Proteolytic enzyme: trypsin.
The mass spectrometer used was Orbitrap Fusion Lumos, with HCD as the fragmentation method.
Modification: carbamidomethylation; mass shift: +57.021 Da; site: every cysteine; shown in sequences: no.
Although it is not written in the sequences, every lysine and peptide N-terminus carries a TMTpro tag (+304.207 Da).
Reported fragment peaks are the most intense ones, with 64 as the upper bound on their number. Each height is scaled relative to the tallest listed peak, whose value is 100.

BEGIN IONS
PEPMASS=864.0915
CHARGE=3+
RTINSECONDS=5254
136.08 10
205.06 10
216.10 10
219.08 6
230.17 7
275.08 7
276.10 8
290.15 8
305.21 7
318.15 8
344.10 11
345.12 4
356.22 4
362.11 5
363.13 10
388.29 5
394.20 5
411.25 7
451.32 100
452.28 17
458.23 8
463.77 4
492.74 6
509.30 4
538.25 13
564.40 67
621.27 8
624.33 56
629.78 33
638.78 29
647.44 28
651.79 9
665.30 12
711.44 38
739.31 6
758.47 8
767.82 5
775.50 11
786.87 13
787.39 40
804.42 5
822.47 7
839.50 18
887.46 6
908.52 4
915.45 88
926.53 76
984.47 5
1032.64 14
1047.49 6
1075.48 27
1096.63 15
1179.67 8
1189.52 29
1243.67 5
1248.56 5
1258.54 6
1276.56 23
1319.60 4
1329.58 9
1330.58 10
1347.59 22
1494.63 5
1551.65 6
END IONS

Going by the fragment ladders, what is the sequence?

Precursor neutral mass is 2589.253 Da (m/z 864.0915, charge state 3+).

y series read C-terminus first; origin at water plus a proton (19.018):
y1 451.32: +432.30 = K(+304.21)
y2 564.40: +113.08 = L/I
y3 711.44: +147.04 = M(+15.99)
y4 839.50: +128.06 = Q
y5 926.53: +87.03 = S
y7 1096.63: +170.10 = perhaps A + V, or G + L/I (order unknown)
y8 1243.67: +147.04 = M(+15.99)
Taking the last y ion from MH+ leaves 1346.59 = a gap of unknown composition

Take a proton (1.007) as the start and read the b series from the N-terminus:
b1 452.28: +451.27 = F with the terminal +304.21
b2 509.30: +57.02 = G
b3 624.33: +115.03 = D
b4 787.39: +163.06 = Y
b5 915.45: +128.06 = Q
b6 1075.48: +160.03 = C(+57.02)
b7 1189.52: +114.04 = N
b8 1276.56: +87.04 = S
b9 1347.59: +71.03 = A
b10 1494.63: +147.04 = M(+15.99)
b11 1551.65: +57.02 = G

From b 1551.65, y 926.53 and the neutral mass: 113.09 = L/I

Calculated mass 2589.252 Da; matched peptide FGDYQCNSAM(ox)GISQM(ox)LK. Note that the steps do not separate L from I.

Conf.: very strong
What each peak is: 451.32 y1+ +K, 564.40 y2+ +L, 711.44 y3+ +M(ox), 356.22 y3++, 839.50 y4+ +Q, 926.53 y5+ +S, 463.77 y5++, 1096.63 y7+ +GI, 1243.67 y8+ +M(ox), 452.28 b1+ +F, 509.30 b2+ +G, 624.33 b3+ +D, 787.39 b4+ +Y, 915.45 b5+ +Q, 1075.48 b6+ +C, 1189.52 b7+ +N, 1276.56 b8+ +S, 1347.59 b9+ +A, 1494.63 b10+ +M(ox), 1551.65 b11+ +G, 647.44 y3-CH4SO+, 775.50 y4-CH4SO+, 822.47 y4-NH3+, 908.52 y5-H2O+, 1032.64 y7-CH4SO+, 1179.67 y8-CH4SO+, 1258.54 b8-H2O+, 1329.58 b9-H2O+, 1330.58 b9-NH3+, 887.46 a5+, 1047.49 a6+, 1248.56 a8+, 1319.60 a9+, 205.06 int M(ox)G, 216.10 int SQ, 219.08 int AM(ox), 275.08 int CN, 276.10 int QM(ox), 318.15 int M(ox)GI, 344.10 int CNS-H2O, 345.12 int SQM(ox)-H2O, 362.11 int CNS, 363.13 int SQM(ox), 136.08 imm(Y), 305.21 cleaved tag